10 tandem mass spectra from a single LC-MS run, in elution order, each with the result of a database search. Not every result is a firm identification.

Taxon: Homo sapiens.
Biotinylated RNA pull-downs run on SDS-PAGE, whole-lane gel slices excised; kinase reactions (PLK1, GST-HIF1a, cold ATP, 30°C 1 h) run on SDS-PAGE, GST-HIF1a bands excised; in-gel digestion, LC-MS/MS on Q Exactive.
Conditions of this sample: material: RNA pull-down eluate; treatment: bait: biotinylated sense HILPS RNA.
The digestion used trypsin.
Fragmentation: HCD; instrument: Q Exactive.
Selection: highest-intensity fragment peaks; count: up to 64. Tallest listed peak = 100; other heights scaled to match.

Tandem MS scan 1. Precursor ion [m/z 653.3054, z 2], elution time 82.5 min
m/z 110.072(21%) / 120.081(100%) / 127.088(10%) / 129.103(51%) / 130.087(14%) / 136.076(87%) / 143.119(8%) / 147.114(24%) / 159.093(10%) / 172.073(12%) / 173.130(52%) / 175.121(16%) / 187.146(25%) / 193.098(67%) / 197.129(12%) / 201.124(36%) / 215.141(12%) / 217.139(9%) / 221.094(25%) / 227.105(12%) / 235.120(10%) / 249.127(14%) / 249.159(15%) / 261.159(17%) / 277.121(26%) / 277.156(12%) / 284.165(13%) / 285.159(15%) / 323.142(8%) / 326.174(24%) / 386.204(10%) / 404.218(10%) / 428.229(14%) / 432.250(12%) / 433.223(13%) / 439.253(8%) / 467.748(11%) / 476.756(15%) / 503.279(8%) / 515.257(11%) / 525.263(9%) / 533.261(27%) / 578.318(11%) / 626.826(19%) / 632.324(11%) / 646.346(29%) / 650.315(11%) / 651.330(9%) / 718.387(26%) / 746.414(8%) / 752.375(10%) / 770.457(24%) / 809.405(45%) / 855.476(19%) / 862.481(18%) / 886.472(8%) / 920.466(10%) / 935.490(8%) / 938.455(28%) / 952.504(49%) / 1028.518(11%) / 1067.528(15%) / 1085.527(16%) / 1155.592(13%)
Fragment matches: {"147.114": "y1 +K", "261.159": "y2 +N", "404.218": "y3 +E[+14.0157]", "533.261": "y4 +E", "646.346": "y5 +I", "809.405": "y6 +Y", "938.455": "y7 +E", "1085.527": "y8 +F", "221.094": "b2 +GY", "129.103": "y1-H2O", "130.087": "y1-NH3", "386.204": "y3-H2O", "193.098": "a2", "120.081": "imm(F)", "136.076": "imm(Y)"}
Peptide: GYFEYIEE[+14.0157]NK (prob. 0.90)
Protein: Heterogeneous nuclear ribonucleoprotein U (HNRNPU, Q00839) | Taxon: Homo sapiens

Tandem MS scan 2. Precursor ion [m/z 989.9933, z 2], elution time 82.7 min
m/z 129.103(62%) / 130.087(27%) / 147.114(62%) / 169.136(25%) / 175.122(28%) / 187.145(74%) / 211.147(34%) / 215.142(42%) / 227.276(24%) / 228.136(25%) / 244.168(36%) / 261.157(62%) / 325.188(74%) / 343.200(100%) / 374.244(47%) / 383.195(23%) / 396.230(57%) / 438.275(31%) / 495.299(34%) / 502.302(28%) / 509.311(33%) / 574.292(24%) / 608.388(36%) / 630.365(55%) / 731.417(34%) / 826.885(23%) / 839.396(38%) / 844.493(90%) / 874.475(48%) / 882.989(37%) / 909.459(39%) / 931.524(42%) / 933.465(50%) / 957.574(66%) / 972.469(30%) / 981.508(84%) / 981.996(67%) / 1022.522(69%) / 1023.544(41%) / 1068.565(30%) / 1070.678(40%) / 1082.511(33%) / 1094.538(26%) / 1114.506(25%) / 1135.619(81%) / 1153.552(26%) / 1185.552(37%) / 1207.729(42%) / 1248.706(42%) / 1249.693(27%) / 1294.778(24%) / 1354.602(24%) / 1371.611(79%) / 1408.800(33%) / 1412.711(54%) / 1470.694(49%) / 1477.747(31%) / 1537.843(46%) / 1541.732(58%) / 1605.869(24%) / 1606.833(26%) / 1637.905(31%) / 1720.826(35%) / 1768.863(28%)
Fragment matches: {"147.114": "y1 +K", "244.168": "y2 +P", "574.292": "y5 +SEN", "839.396": "y8 +GHA", "1114.506": "y10 +GW[+31.9898]", "1185.552": "y11 +A", "1371.611": "y12 +W", "1470.694": "y13 +V", "1541.732": "y14 +A", "1768.863": "y16 +VQ", "933.465": "y17(2+) +P", "211.147": "b2 +IP", "438.275": "b4 +VQ", "509.311": "b5 +A", "608.388": "b6 +V", "129.103": "y1-H2O", "130.087": "y1-NH3", "1354.602": "y12-NH3", "826.885": "y15-NH3(2+)", "981.508": "precursor-NH3(2+)", "325.188": "int(PVQ)", "396.230": "int(PVQA)", "495.299": "int(PVQAV)"}
Peptide: IPVQAVWAGW[+31.9898]GHASENPK (prob. 0.45) or IPVQAVW[+31.9898]AGWGHASENPK (prob. 0.40)
Localization is not certain.

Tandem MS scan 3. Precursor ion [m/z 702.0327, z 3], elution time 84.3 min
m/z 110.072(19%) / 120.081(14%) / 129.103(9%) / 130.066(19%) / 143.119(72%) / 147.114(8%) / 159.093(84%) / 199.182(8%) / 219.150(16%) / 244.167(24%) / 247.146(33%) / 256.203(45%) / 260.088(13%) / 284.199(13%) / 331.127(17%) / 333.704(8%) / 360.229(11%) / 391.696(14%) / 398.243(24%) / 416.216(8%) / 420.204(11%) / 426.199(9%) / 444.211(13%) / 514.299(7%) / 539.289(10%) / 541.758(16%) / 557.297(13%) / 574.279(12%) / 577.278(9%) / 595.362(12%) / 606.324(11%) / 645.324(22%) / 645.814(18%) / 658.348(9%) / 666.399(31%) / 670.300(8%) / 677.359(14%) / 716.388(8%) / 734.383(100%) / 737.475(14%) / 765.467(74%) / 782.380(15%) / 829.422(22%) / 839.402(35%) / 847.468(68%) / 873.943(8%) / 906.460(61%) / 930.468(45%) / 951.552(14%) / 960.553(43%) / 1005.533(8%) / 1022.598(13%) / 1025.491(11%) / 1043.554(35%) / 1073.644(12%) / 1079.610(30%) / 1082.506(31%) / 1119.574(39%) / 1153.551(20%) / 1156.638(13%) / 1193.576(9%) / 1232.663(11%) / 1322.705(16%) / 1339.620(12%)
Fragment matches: {"147.114": "y1 +K", "244.167": "y2 +P", "574.279": "y5 +SEN", "645.324": "y6 +A", "782.380": "y7 +H", "391.696": "y7(2+)", "839.402": "y8 +G", "420.204": "y8(2+)", "1025.491": "y9 +W", "1082.506": "y10 +G", "541.758": "y10(2+)", "1153.551": "y11 +A", "577.278": "y11(2+)", "1339.620": "y12 +W", "595.362": "b5", "666.399": "b6 +A", "333.704": "b6(2+)", "765.467": "b7 +V", "951.552": "b8 +W", "1022.598": "b9 +A", "1079.610": "b10 +G", "1322.705": "b12 +WG", "873.943": "b16(2+)", "129.103": "y1-H2O", "737.475": "a7", "331.127": "int(SEN)", "110.072": "imm(H)", "159.093": "imm(W)"}
Peptide: RIPVQ[+0.9840]AVWAGWGHASENPK (prob. 0.90)

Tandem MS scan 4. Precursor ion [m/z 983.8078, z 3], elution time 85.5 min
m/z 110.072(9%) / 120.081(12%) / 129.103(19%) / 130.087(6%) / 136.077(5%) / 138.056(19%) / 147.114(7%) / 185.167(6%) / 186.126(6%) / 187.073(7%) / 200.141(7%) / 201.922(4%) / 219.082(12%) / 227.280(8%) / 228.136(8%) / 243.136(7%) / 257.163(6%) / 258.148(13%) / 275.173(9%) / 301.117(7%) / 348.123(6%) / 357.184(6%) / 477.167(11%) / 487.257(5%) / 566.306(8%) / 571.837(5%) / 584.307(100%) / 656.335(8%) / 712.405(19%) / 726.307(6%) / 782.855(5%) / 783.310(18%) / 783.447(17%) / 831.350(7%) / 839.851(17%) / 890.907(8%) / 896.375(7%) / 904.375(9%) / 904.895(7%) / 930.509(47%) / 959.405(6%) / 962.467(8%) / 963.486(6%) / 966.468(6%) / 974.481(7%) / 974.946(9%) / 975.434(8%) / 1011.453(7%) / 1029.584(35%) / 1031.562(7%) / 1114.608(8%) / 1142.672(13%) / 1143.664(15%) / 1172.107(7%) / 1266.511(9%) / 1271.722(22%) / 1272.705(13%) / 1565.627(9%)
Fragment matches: {"147.114": "y1 +K", "275.173": "y2 +Q", "487.257": "y4 +PD", "584.307": "y5 +P", "712.405": "y6 +K", "783.447": "y7 +A", "930.509": "y8 +F", "1029.584": "y9 +V", "1142.672": "y10 +I", "571.837": "y10(2+)", "1271.722": "y11 +E", "219.082": "b2 +AM[+15.9949]", "348.123": "b3 +E", "477.167": "b4 +E", "1565.627": "b14", "783.310": "b14(2+)", "839.851": "b15(2+) +I", "904.375": "b16(2+) +E", "129.103": "y1-H2O", "130.087": "y1-NH3", "257.163": "y2-H2O", "258.148": "y2-NH3", "566.306": "y5-H2O", "831.350": "b15-NH3(2+)", "186.126": "int(GK)", "187.073": "int(EG)", "200.141": "int(AK)", "228.136": "int(NI)", "243.136": "int(LE)", "301.117": "int(GEN)", "120.081": "imm(F)"}
Peptide: AM[+15.9949]EEMN[+0.9840]GKDLEGENIEIVFAKPPDQK (prob. 0.75) or AM[+15.9949]EEMNGKDLEGEN[+0.9840]IEIVFAKPPDQK (prob. 0.10)
Localization is not certain.
Protein: Heterogeneous nuclear ribonucleoprotein Q (SYNCRIP, O60506) | Taxon: Homo sapiens

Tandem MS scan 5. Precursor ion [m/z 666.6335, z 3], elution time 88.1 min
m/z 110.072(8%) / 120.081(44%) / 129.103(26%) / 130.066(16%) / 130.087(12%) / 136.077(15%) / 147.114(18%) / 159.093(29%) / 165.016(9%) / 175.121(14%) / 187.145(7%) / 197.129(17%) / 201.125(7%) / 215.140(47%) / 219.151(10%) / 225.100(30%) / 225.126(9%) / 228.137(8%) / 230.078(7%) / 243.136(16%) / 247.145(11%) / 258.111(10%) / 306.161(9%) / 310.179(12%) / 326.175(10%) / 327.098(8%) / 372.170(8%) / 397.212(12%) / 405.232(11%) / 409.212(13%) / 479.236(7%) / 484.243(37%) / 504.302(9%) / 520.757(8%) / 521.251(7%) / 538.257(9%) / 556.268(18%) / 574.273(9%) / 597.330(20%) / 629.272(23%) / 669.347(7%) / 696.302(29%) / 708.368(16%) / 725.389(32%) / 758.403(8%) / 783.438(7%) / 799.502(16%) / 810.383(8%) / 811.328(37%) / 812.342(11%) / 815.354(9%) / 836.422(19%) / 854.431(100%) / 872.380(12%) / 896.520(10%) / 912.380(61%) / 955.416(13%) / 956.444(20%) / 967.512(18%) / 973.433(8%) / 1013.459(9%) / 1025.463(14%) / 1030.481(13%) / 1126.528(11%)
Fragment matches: none made
Peptide: unidentified

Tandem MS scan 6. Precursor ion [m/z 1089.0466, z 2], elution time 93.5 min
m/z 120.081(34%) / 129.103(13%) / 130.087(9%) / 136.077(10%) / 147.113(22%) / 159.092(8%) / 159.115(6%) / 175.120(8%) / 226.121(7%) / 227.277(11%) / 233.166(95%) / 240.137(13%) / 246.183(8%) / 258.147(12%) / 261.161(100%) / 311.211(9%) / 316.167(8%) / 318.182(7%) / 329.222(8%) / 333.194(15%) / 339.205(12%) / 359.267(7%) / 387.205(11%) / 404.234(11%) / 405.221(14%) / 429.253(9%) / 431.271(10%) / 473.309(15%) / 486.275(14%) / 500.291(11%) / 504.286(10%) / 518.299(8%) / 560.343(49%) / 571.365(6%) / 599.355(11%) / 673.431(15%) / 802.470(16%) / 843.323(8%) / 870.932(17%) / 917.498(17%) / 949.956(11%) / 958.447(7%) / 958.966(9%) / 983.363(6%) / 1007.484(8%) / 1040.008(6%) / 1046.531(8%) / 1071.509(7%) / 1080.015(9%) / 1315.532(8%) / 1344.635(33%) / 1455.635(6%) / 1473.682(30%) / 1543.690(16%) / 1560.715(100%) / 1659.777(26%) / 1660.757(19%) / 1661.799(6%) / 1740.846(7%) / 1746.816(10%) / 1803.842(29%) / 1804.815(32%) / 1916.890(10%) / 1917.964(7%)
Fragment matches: {"147.113": "y1 +K", "246.183": "y2 +V", "359.267": "y3 +L", "473.309": "y4 +N", "560.343": "y5 +S", "673.431": "y6 +I", "802.470": "y7 +E", "917.498": "y8 +D", "1046.531": "y9 +E", "1344.635": "y12 +D[-18.0106]NS", "1473.682": "y13 +E", "1560.715": "y14 +S", "1659.777": "y15 +V", "1746.816": "y16 +S", "1803.842": "y17 +G", "958.966": "y18(2+) +I", "261.161": "b2 +FI", "431.271": "b4 +IG", "518.299": "b5 +S", "129.103": "y1-H2O", "130.087": "y1-NH3", "1543.690": "y14-NH3", "949.956": "y18-H2O(2+)", "500.291": "b5-H2O", "599.355": "b6-H2O", "233.166": "a2", "240.137": "int(IGS-H2O)", "258.147": "int(IGS)", "120.081": "imm(F)"}
Peptide: FIIGSVSED[-18.0106]NSEDEISNLVK (prob. 0.60) or FIIGSVSEDNS[-18.0106]EDEISNLVK (prob. 0.20)
Localization is not certain.
Protein: Acetyl-CoA carboxylase 1 (ACACA, Q13085) | Taxon: Homo sapiens

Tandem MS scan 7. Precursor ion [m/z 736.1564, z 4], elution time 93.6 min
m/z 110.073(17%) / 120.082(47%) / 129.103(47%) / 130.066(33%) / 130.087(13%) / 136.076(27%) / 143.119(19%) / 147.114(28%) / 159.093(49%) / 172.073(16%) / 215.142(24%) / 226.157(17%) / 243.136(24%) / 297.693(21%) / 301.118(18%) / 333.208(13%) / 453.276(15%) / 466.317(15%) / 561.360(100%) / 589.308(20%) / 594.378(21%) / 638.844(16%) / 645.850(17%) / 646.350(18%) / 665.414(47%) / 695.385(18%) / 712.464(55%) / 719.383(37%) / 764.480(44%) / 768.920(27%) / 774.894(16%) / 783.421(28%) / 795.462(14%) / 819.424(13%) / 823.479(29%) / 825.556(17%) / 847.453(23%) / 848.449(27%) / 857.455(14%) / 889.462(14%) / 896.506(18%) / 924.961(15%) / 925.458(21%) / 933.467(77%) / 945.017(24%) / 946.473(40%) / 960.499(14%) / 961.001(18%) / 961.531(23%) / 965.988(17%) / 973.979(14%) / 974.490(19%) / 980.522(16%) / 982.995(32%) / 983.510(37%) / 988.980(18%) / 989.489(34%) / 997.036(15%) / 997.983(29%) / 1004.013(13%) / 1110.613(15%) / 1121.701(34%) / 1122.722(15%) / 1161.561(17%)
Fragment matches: {"147.114": "y1 +K", "712.464": "y6", "825.556": "y7 +L", "823.479": "y15(2+)", "945.017": "y17(2+) +GW", "980.522": "y18(2+) +A", "783.421": "y21(3+) +AVW[+31.9898]", "466.317": "b4", "594.378": "b5 +Q", "297.693": "b5(2+)", "665.414": "b6 +A", "333.208": "b6(2+)", "764.480": "b7 +V", "1110.613": "b10 +W[+31.9898]AG", "889.462": "b16(2+)", "946.473": "b17(2+) +N", "819.424": "b22(3+)", "129.103": "y1-H2O", "130.087": "y1-NH3", "453.276": "int(LPEL)", "110.073": "imm(H)", "159.093": "imm(W)"}
Peptide: RIPVQAVW[+31.9898]AGWGHASENPKLPELLLK (prob. 0.85)
Protein: Acetyl-CoA carboxylase 1 (ACACA, Q13085) | Taxon: Homo sapiens

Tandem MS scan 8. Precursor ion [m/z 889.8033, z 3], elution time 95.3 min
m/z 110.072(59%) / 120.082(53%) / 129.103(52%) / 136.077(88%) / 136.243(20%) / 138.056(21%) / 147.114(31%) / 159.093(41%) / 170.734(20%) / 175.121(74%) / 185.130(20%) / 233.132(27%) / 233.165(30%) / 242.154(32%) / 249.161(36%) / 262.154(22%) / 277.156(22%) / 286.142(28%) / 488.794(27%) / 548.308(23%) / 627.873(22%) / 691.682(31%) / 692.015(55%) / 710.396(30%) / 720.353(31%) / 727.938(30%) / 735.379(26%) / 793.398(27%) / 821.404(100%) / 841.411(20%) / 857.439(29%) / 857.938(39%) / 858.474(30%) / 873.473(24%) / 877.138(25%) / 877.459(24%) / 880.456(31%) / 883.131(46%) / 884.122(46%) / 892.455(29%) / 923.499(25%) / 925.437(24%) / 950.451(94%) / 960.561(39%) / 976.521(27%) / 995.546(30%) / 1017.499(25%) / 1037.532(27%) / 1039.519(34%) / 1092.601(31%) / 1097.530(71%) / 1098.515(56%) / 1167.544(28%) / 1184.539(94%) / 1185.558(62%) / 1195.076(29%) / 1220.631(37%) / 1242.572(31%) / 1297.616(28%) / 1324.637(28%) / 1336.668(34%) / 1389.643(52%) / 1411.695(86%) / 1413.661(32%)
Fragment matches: {"175.121": "y1 +R", "720.353": "y6", "821.404": "y7 +T", "950.451": "y8 +E", "1097.530": "y9 +F", "1184.539": "y10 +S", "1297.616": "y11 +L", "1411.695": "y13 +GG", "627.873": "b10(2+)", "858.474": "b15(2+)", "1167.544": "y10-NH3", "1336.668": "y12-H2O", "735.379": "b6-H2O", "488.794": "b8-H2O(2+)", "883.131": "precursor-H2O(3+)", "120.082": "imm(F)"}
Peptide: EPEQLRKLFIGGLSFETTDESLR with an M+2 precursor (prob. 0.85)

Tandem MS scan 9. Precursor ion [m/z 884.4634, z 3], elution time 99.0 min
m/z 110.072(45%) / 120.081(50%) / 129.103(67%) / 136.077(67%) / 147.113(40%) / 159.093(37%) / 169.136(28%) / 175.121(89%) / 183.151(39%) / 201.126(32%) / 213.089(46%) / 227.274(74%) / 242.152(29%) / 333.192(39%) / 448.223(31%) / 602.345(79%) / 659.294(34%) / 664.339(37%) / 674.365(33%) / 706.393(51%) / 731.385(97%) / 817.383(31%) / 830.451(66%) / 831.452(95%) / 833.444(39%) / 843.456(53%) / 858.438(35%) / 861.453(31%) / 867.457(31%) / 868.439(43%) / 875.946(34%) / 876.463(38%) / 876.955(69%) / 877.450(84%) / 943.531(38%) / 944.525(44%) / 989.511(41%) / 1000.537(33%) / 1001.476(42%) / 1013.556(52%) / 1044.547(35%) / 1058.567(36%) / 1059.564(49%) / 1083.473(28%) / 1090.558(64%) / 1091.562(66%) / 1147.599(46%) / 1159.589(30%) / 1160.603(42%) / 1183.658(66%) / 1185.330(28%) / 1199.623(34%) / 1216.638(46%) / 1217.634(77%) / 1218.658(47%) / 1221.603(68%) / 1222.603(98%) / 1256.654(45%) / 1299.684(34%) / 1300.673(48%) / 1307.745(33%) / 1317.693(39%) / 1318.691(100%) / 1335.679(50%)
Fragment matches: {"175.121": "y1 +R", "602.345": "y4 +WQL", "731.385": "y5 +E", "830.451": "y6 +V", "943.531": "y7 +L", "1058.567": "y8 +D", "1159.589": "y9 +T", "1216.638": "y10 +G", "1317.693": "y11 +T", "1091.562": "y18(2+)", "242.152": "b2 +LQ", "664.339": "b5 +VEH[+57.0215]", "1090.558": "b9", "1221.603": "b10 +M", "1199.623": "y10-NH3", "1299.684": "y11-H2O", "1300.673": "y11-NH3", "110.072": "imm(H)", "159.093": "imm(W)", "1160.603": "y9 isotope", "1222.603": "b10 isotope"}
Peptide: LQVEH[+57.0215]PVTEMITGTDLVEWQLR (prob. 0.60) or LQVE[+57.0215]HPVTEMITGTDLVEWQLR (prob. 0.15)
Localization is not certain.

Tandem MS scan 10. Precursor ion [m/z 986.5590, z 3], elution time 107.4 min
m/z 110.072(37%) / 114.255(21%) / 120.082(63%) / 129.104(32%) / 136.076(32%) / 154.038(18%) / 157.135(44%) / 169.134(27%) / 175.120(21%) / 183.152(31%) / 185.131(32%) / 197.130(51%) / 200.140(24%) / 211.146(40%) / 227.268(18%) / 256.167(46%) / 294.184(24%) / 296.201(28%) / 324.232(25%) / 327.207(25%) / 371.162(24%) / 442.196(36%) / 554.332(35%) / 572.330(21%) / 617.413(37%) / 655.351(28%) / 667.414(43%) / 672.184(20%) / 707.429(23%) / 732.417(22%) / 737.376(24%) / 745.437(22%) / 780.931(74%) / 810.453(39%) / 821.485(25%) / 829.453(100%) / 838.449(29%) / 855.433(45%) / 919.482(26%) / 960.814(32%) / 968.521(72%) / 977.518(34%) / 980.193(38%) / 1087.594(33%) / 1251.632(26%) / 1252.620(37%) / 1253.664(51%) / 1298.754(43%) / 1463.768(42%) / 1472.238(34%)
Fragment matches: {"175.120": "y1 +R", "655.351": "y5", "855.433": "y7 +EA", "968.521": "y8 +I", "1253.664": "y11 +DAV", "1463.768": "y13 +PL", "780.931": "y14(2+) +P", "829.453": "y15(2+) +P", "1298.754": "b13", "977.518": "y18-NH3(2+)", "200.140": "a3", "980.193": "precursor-NH3(3+)", "110.072": "imm(H)", "120.082": "imm(F)"}
Peptide: LGGIGQFLAKAIEPPPLDAVIEAEHTLR with an M+2 precursor (prob. 0.90)
Protein: ATP-dependent RNA helicase A (DHX9, Q08211) | Taxon: Homo sapiens